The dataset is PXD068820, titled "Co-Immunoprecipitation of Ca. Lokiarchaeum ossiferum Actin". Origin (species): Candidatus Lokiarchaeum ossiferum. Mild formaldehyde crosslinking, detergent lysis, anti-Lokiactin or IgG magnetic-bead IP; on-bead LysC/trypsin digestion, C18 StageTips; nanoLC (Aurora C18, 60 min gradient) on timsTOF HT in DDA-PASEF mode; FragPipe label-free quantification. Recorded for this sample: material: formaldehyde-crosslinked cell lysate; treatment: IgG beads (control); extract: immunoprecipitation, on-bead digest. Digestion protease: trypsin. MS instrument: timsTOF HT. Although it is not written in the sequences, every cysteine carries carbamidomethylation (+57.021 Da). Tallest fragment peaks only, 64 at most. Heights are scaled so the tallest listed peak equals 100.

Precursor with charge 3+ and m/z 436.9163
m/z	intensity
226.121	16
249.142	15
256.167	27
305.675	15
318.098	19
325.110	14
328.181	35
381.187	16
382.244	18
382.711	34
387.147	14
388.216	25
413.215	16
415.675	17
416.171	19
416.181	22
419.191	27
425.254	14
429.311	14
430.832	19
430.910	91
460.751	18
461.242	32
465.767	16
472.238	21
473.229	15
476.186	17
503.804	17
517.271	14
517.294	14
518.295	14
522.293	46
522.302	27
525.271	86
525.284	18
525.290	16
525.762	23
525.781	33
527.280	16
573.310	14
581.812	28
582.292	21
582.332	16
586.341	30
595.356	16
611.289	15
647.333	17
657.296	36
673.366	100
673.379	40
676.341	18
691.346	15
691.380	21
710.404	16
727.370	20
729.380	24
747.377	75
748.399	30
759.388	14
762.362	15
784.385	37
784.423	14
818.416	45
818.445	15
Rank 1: HKPKATEEQLK 0.99
Modifications: none
Share of listed intensity explained: 33%
Bond coverage: 8 of 10
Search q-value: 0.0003
Protein match: Albumin (ALB, P02769)
Species: Bos taurus
Order not fixed by the main ion series: P3-K4, T6-E7
Peak assignments: 387.147: int(EEQ); 388.216: b(7)-NH3^2+; 430.910: parent-H2O^3+; 461.242: b(8)^2+; 517.294: y(4); 522.293: y(9)^2+; 525.271: b(9)^2+; 527.280: int(PKATE); 573.310: b(10)-NH3^2+; 581.812: b(10)^2+; 586.341: y(10)^2+; 729.380: y(6)-H2O; 747.377: y(6); 818.416: y(7)